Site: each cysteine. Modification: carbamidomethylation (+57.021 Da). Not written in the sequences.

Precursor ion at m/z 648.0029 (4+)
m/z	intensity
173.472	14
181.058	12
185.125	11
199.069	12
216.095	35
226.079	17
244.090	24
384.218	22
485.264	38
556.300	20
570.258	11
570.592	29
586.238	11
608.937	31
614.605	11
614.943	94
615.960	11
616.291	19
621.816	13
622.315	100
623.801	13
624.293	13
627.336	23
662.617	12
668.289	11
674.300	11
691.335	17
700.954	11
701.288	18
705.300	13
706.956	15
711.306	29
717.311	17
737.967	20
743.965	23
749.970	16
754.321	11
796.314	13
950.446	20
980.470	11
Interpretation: none found
Neutral mass: 2587.982 Da

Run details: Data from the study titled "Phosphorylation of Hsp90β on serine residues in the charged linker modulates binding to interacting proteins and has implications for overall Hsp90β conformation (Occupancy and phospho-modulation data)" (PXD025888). The analysed material came from Homo sapiens. Data were collected on Orbitrap Fusion.